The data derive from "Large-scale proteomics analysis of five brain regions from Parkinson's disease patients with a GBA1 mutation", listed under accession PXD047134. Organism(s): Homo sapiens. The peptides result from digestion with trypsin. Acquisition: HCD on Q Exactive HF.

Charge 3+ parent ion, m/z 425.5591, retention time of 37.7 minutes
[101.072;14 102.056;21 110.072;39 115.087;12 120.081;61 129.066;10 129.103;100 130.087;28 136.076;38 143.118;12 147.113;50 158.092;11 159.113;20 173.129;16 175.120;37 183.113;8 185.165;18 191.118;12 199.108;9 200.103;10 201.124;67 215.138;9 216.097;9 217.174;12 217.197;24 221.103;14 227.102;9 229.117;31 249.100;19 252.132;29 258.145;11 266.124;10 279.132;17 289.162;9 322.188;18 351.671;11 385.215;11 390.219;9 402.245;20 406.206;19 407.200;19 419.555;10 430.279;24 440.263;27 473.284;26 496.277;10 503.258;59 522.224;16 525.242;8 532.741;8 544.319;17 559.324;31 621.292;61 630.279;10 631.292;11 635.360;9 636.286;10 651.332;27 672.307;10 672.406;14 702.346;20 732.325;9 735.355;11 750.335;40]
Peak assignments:
101.072: imm(Q)
102.056: a1
110.072: imm(H)
158.092: y1-NH3
175.120: y1
249.100: b2-H2O
419.555: precursor-H2O³⁺
430.279: y4
496.277: y9-NH3²⁺
559.324: y5
672.406: y6
Putative IDs:
#1 EHQAHLEALAR 90%
Modifications: none
Molecular formula: C54H87N19O17
Calculated mass: 1273.6527 Da
Matched intensity: 17%
Cleavages seen: 4 of 10
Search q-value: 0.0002
Source protein: Coiled-coil domain-containing protein 177 (CCDC177, Q9NQR7)
Location: 580-590
Protein's organism: Homo sapiens
Measured neutral mass: 1273.655 Da
Probable second peptide in the scan: QHTSAFVPSSGR (3+, m/z 425.22): b2 266.124, y4 406.206, y5 503.258, b5 525.242, b6 672.307